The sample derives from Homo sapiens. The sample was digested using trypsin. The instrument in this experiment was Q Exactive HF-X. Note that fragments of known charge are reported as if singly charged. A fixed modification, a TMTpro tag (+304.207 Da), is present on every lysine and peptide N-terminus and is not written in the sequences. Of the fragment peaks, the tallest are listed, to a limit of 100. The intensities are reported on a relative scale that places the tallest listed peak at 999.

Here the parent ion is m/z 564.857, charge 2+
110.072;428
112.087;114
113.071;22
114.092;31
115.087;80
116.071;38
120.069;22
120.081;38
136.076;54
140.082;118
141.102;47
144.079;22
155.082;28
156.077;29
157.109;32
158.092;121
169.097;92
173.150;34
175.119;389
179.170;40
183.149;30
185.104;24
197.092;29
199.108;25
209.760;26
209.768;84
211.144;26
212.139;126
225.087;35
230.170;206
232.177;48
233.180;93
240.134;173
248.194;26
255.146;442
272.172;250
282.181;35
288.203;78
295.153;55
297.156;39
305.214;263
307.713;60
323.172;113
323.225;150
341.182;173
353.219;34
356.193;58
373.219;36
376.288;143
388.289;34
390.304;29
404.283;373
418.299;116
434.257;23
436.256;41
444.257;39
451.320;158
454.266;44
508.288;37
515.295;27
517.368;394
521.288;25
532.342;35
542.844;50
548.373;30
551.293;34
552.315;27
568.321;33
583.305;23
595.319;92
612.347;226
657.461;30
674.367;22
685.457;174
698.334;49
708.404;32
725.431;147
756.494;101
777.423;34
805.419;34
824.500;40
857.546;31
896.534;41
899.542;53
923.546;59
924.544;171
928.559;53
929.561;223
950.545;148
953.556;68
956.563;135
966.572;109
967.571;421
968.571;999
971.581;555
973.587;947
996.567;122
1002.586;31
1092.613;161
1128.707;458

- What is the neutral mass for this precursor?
  First m/z − 1.00728, then × 2: 1127.699 Da.

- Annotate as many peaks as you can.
  112.09 immonium R-NH3; 157.11 y1-H2O; 158.09 y1-NH3; 175.12 y1; 240.13 int. PAA; 255.15 y2-NH3; 272.17 y2; 282.18 int. LPA; 305.21 intact tag; 341.18 int. PAAT; 353.22 int. LPAA; 356.19 y3-NH3; 373.22 y3; 376.29 a1; 404.28 b1; 444.26 y4; 515.30 y5; 517.37 b2; 595.32 y6-NH3; 612.35 y6; 657.46 a4; 685.46 b4; 708.40 y7-NH3; 725.43 y7; 756.49 b5; 857.55 b6; 1128.71 precursor

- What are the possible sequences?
  VLPAATPR
Posterior probability: 99%
Other contenders: -

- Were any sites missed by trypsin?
  No, none.

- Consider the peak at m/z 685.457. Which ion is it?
  The ion b4 accounts for m/z 685.457: the first 4 residues (VLPA), charge 1+.